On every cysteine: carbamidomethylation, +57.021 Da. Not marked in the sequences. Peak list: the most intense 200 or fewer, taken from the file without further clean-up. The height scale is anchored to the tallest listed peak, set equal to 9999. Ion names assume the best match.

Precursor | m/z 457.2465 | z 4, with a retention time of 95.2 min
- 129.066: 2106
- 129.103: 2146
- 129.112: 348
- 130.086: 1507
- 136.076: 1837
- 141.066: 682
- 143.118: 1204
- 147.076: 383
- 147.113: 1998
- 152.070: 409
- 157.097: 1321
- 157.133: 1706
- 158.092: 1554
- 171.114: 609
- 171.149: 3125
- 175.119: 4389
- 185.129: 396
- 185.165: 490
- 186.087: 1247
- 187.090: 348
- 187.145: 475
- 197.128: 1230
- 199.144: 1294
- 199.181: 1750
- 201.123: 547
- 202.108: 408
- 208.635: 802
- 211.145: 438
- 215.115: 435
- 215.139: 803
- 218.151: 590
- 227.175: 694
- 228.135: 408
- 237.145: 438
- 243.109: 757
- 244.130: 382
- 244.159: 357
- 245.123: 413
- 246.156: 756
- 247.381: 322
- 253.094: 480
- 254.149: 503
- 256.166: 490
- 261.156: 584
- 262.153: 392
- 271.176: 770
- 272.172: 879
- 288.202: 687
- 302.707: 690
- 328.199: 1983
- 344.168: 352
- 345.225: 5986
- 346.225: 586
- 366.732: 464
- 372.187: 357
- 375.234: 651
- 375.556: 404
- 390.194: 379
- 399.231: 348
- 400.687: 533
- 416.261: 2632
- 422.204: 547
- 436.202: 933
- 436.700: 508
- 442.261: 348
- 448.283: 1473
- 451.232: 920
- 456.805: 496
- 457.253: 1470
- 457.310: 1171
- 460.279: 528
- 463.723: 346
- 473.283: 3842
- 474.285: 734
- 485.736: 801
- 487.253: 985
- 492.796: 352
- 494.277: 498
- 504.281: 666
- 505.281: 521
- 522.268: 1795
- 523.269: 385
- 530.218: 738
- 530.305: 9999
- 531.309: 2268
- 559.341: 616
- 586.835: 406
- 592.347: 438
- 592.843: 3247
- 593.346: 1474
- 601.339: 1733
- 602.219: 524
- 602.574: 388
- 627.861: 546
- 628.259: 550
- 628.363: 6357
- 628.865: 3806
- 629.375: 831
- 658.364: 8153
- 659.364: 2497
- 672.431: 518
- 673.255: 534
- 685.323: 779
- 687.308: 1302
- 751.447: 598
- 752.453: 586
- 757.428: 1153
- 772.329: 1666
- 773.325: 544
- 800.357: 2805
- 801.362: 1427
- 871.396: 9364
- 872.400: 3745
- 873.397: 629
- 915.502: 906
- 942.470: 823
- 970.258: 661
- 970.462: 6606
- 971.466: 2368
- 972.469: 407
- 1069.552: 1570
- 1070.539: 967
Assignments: 175.119 = y1; 288.202 = y2; 345.225 = y3; 416.261 = y4; 208.635 = y4++; 473.283 = y5; 237.145 = y5++; 530.305 = y6; 601.339 = y7; 658.364 = y8; 757.428 = y9; 199.144 = b2; 451.232 = b4; 522.268 = b5; 685.323 = b6; 800.357 = b7; 400.687 = b7++; 871.396 = b8; 436.202 = b8++; 970.462 = b9; 485.736 = b9++; 158.092 = y1-NH3; 271.176 = y2-NH3; 328.199 = y3-NH3; 399.231 = y4-NH3; 171.149 = a2; 942.470 = a9; 129.066 = int. GA; 129.103 = int. VG-CO; 143.118 = int. AV-CO; 157.097 = int. VG; 171.114 = int. AV; 186.087 = int. GAG; 228.135 = int. VGA; 243.109 = int. GAGG; 253.094 = int. DH; 256.166 = int. VVG; 129.112 = imm. R; 136.076 = imm. Y; 187.090 = int. GAG isotope; 346.225 = y3 isotope; 436.700 = b8++ isotope; 474.285 = y5 isotope; 523.269 = b5 isotope; 531.309 = y6 isotope; 659.364 = y8 isotope; 801.362 = b7 isotope; 872.400 = b8 isotope; 873.397 = b8 2nd isotope; 971.466 = b9 isotope; 972.469 = b9 2nd isotope
Candidates:
* VVDHAYDAVVVGAGGAGLR, probability 99%
Molecular formula: C80H128N24O25
Mass error: +4.7 ppm
Explained intensity: 62%
Protein: Succinate dehydrogenase [ubiquinone] flavoprotein subunit, mitochondrial (sdha-1, Q09508)
Protein positions: 38-56
Species: Caenorhabditis elegans
Observed mass: 1824.957 Da
Order not shown by the fragments: D3-H4

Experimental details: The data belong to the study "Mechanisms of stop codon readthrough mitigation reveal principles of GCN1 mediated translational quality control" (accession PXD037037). Organisms in this study: Caenorhabditis elegans and Homo sapiens. The proteins were cleaved with trypsin. The fragmentation method was HCD, and the measurements were made on Q Exactive HF.